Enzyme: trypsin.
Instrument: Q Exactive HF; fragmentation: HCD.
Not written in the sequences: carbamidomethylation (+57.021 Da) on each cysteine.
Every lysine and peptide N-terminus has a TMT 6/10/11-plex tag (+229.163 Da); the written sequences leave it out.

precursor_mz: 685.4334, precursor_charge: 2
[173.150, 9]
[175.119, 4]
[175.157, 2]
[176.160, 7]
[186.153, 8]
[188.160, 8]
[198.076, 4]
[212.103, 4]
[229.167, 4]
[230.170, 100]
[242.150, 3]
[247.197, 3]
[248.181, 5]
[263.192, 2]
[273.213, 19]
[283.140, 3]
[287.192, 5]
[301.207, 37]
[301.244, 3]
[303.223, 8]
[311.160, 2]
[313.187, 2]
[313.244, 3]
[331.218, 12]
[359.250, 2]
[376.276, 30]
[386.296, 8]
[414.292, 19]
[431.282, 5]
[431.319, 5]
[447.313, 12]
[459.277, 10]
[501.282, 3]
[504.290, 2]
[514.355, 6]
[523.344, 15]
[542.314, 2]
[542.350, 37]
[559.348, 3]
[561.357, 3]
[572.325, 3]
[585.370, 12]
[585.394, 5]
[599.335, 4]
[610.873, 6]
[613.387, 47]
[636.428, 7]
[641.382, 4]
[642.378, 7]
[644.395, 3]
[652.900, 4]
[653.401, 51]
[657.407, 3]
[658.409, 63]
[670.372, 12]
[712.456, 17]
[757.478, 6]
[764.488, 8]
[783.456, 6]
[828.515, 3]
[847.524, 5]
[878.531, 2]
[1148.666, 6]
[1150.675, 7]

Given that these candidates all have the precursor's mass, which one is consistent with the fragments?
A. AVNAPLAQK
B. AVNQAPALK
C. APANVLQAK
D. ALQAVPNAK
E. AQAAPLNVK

It is D, ALQAVPNAK. Looking at matched b and y ions, we get 2 for A, 3 for B, 3 for C, 11 for D and 2 for E.

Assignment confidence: 99%
Matched peaks: int(PN) (212.103) | tag ion (230.170) | int(LQ) (242.150) | a1 (273.213) | int(PNA) (283.140) | b1 (301.207) | int(LQA) (313.187) | y1-NH3 (359.250) | y1 (376.276) | a2 (386.296) | b2 (414.292) | y2 (447.313) | a3 (514.355) | b3 (542.350) | y3 (561.357) | a4 (585.394) | b4 (613.387) | y4-NH3 (641.382) | y4 (658.409) | b5 (712.456) | y5 (757.478) | y6 (828.515)